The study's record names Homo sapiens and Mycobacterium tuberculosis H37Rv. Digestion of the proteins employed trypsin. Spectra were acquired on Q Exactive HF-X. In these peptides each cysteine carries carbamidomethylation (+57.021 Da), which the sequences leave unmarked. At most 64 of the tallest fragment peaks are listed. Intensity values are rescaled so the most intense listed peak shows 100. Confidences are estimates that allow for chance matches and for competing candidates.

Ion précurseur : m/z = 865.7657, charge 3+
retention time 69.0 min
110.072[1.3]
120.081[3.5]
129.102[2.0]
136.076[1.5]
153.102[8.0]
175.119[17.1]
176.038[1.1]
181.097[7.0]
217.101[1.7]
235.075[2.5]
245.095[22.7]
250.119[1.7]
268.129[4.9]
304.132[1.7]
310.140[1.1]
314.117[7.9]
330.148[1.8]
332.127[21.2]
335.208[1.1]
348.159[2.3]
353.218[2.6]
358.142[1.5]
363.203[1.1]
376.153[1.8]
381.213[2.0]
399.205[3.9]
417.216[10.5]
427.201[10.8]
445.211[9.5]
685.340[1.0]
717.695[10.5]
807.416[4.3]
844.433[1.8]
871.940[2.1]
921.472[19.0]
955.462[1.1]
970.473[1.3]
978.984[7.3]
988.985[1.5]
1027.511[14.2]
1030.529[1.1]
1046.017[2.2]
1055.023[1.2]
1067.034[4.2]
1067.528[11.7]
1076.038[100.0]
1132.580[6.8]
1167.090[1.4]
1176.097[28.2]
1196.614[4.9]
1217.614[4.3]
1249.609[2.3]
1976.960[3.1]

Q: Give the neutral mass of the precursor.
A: 2594.275 Da, i.e. (m/z − 1.00728) × 3.

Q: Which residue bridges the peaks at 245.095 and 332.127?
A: Delta = 87.032; match: serine (S) (residue mass 87.032).

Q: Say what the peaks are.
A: 120.081 = imm. F, 136.076 = imm. Y, 175.119 = y1, 181.097 = b2-CH4SO, 217.101 = a2, 235.075 = int(M[+15.9949]S), 245.095 = b2, 268.129 = b3-CH4SO, 304.132 = a3, 310.140 = int(PPD), 314.117 = b3-H2O, 330.148 = int(M[+15.9949]SL-H2O), 332.127 = b3, 348.159 = int(M[+15.9949]SL), 381.213 = b4-CH4SO, 417.216 = a4, 427.201 = b4-H2O, 445.211 = b4, 807.416 = y12(2+), 844.433 = prec-CH4SO(3+), 871.940 = y13(2+), 921.472 = y14(2+), 970.473 = y15-NH3(2+), 978.984 = y15(2+), 1027.511 = y16(2+), 1067.034 = y17-H2O(2+), 1067.528 = y17-NH3(2+), 1076.038 = y17(2+), 1132.580 = y18(2+), 1167.090 = y19-H2O(2+), 1176.097 = y19(2+), 1196.614 = y9, 1217.614 = y20-CH4SO(2+), 1249.609 = y20(2+)

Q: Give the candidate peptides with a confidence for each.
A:
  PM[+15.9949]SLPPDVEFNRPFLCILYDR: 90%
  P[+15.9949]MSLPPDVEFNRPFLCILYDR: 5%

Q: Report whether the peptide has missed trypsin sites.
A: The peptide contains none.

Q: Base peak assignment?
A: Peak m/z 1076.038 -> y17(2+): the last 17 residues (PPDVEFNRPFLCILYDR), charge 2+.

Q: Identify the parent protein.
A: Alpha-1-antiproteinase (SERPINA1, P34955, Bos taurus), residues 379 to 399.

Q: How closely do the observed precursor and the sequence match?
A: Referenced to the computed m/z of 865.7627, the error is +3.5 ppm.